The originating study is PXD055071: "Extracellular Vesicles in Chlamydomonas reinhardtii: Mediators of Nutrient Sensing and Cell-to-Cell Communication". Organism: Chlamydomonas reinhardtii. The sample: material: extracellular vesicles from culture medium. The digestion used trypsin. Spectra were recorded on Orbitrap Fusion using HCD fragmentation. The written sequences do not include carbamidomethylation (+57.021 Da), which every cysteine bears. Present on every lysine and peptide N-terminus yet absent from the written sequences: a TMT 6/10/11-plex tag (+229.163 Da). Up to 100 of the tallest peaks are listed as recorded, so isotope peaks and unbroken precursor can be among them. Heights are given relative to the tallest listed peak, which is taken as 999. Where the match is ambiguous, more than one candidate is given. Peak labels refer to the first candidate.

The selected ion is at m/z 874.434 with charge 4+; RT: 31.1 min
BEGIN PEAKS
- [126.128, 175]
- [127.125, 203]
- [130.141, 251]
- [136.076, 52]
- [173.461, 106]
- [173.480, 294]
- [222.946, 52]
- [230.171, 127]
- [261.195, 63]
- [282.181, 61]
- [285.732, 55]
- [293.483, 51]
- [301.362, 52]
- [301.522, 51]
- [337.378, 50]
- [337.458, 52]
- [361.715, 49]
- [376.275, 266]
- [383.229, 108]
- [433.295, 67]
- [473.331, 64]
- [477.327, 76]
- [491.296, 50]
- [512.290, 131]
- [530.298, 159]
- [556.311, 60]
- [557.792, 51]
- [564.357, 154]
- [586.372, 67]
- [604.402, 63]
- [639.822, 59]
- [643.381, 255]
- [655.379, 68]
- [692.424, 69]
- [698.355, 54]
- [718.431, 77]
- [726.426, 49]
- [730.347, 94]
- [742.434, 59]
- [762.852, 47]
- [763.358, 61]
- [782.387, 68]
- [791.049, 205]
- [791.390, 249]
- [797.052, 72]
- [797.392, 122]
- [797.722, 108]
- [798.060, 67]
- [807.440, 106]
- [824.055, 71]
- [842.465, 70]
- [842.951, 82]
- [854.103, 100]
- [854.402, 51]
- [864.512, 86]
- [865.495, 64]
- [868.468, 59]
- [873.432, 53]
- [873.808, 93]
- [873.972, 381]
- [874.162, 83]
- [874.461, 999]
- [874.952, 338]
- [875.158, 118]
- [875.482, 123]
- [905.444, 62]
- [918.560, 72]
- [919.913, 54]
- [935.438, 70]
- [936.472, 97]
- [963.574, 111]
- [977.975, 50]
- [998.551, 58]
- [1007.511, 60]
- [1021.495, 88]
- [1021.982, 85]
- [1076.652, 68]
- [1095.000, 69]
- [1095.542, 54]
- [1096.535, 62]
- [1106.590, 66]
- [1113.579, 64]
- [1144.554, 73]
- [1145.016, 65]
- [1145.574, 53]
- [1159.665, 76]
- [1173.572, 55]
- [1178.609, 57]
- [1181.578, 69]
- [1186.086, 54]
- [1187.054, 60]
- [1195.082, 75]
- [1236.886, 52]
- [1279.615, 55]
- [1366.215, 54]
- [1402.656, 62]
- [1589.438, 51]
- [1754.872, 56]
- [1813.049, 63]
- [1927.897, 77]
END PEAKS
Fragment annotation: y1 +K at 376.275, y2 +T at 477.327, y3 +S at 564.357, y4 +Q at 692.424, y5 +D at 807.440, y6 +E at 936.472, y7 +A at 1007.511, y8 +V at 1106.590, b12++ at 977.975, b13++ +S at 1021.495, b14++ +F at 1095.000, b14+++ at 730.347, b15++ +V at 1144.554, b15+++ at 763.358, b16++ +T at 1195.082, b16+++ at 797.052, b16-H2O++ at 1186.086, imm Y at 136.076, cleaved tag at 230.171, reporter ion at 126.128, reporter ion at 127.125, reporter ion at 130.141, b16+++ M+1 at 797.392, b16+++ M+2 at 797.722, b16+++ M+3 at 798.060
Proposed sequence: RNDDEDAKEEMYSFVTVAEDQSTK (confident)
Elemental formula: C140[13C]12H239N34[15N]3O54S; Calculated mass: 3493.7127 Da; Cleavages seen: 12 of 23; Measured neutral mass: 3493.707 Da; Order taken from the database: R1-Y12